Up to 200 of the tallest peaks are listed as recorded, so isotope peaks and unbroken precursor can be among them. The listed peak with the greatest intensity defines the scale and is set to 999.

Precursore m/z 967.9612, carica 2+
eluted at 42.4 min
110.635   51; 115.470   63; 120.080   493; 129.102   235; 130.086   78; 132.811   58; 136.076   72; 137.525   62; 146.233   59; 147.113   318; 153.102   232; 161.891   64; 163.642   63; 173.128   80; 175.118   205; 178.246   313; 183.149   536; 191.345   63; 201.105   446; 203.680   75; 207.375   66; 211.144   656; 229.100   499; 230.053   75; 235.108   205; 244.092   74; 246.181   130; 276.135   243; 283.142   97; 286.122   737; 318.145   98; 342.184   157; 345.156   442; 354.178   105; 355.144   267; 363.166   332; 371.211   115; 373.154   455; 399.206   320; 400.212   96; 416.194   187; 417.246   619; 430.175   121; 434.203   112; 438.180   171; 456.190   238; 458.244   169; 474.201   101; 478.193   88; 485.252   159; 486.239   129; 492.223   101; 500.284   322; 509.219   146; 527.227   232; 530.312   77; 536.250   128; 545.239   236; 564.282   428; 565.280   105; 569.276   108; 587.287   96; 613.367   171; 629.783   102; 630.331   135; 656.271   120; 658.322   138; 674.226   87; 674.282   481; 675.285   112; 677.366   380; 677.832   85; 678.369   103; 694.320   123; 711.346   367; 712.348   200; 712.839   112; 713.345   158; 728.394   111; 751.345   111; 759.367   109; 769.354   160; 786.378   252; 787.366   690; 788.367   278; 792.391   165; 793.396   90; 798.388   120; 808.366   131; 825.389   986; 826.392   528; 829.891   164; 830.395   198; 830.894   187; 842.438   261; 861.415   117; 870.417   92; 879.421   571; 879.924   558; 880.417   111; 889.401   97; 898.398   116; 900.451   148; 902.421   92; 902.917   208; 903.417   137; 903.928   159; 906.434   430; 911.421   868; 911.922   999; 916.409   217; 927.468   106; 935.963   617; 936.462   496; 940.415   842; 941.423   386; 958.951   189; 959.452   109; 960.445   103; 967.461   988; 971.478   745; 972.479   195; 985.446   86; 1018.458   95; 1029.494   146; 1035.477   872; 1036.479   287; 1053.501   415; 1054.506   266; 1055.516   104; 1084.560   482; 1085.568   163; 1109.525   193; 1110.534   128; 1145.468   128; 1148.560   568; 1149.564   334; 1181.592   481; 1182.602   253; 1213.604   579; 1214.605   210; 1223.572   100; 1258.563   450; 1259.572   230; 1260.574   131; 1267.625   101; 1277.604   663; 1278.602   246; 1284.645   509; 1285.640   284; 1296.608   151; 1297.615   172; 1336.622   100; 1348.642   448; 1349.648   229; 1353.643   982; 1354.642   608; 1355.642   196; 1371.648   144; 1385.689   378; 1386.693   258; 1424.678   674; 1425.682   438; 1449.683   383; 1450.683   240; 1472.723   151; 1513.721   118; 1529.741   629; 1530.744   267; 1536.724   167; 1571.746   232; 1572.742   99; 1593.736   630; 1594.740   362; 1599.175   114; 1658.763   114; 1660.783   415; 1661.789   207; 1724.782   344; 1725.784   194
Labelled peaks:
129.102: y1-H2O
130.086: y1-NH3
147.113: y1
183.149: a2
211.144: b2
246.181: y2
286.122: internal-PMG
342.184: b3
371.211: a4
373.154: internal-PMGS
399.206: b4
400.212: b4 isotope
417.246: y4
458.244: a5
474.201: internal-PMGST
486.239: b5
500.284: y5-CH4SO
545.239: internal-PMGSTA
564.282: y5
565.280: y5 isotope
569.276: b6-H2O
587.287: b6
613.367: y6-CH4SO
630.331: a7
658.322: b7
677.366: y6
678.369: y6 isotope
728.394: y7-CH4SO
759.367: a8
769.354: b8-H2O
787.366: b8
788.367: b8 isotope
792.391: y7
793.396: y7 isotope
842.438: y8-CH4SO
879.421: y17-CH4SO^2
879.924: y17-CH4SO^2 isotope
889.401: y8-NH3
900.451: b9
902.421: y17-H2O^2
906.434: y8
911.421: y17^2
911.922: y17^2 isotope
935.963: parent-CH4SO^2
936.462: parent-CH4SO^2 isotope
958.951: parent-H2O^2
959.452: parent-H2O^2 isotope
971.478: y9-CH4SO
972.479: y9-CH4SO isotope
1018.458: y9-NH3
1029.494: b10
1035.477: y9
1036.479: y9 isotope
1084.560: y10-CH4SO
1085.568: y10-CH4SO isotope
1148.560: y10
1149.564: y10 isotope
1213.604: y11-CH4SO
1214.605: y11-CH4SO isotope
1258.563: b12
1259.572: b12 isotope
1260.574: b12 2nd isotope
1277.604: y11
1278.602: y11 isotope
1284.645: y12-CH4SO
1285.640: y12-CH4SO isotope
1348.642: y12
1349.648: y12 isotope
1353.643: b13-H2O
1354.642: b13-H2O isotope
1355.642: b13-H2O 2nd isotope
1371.648: b13
1385.689: y13-CH4SO
1386.693: y13-CH4SO isotope
1449.683: y13
1450.683: y13 isotope
1472.723: y14-CH4SO
1529.741: y15-CH4SO
1530.744: y15-CH4SO isotope
1536.724: y14
1593.736: y15
1594.740: y15 isotope
1660.783: y16-CH4SO
1661.789: y16-CH4SO isotope
1724.782: y16
1725.784: y16 isotope
Candidate sequences:
#1 IPMGSTAEIENDIM[Oxidation]GNVK	very high
PTMs: oxidation on M14
Chemical formula: C80H135N21O30S2
Error: -2.4 ppm
Matched intensity: 60%
Bonds covered: 16 of 17
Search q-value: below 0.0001
Measured neutral mass: 1933.908 Da
Probable co-eluting peptide: GAFSFAGDKIDNPEFYR (2+), giving y1 175.118, b3 276.135, b4 363.166, y3 485.252, y5 711.346, y6 825.389, y7 940.415, y8 1053.501, b11 1109.525, y9 1181.592, b12 1223.572, y12 1424.678, y13 1571.746

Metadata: Species of origin: Prevotella intermedia ATCC 25611 = DSM 20706. Recorded for this sample: strain: ATCC 25611. Cleavage enzyme: trypsin. These spectra were measured on Orbitrap Fusion Lumos.